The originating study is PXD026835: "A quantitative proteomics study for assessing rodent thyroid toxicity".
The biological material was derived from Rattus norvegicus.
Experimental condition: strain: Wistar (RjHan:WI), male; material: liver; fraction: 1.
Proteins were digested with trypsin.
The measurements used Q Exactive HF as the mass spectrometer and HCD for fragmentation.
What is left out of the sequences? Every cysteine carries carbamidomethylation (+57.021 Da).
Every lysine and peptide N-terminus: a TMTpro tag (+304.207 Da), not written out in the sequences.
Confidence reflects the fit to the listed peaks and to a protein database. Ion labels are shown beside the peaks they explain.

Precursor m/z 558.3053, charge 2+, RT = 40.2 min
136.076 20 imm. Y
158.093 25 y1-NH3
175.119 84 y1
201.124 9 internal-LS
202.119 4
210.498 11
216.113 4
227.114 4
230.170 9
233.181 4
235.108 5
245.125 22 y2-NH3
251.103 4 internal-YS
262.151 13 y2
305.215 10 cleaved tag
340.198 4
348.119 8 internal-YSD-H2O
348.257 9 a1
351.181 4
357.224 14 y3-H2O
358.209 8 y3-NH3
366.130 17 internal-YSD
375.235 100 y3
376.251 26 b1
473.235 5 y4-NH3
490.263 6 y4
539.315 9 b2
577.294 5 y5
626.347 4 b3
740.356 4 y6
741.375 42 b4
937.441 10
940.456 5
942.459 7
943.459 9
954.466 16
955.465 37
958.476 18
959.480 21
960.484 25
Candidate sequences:
#1 AYSDLSR: 0.99
Modifications: only the fixed ones | Molecular formula: C42[13C]7H79N11[15N]2O16 | Precursor mass error: +1.5 ppm | Bonds covered: 6 of 6 | Precursor neutral mass: 1114.596 Da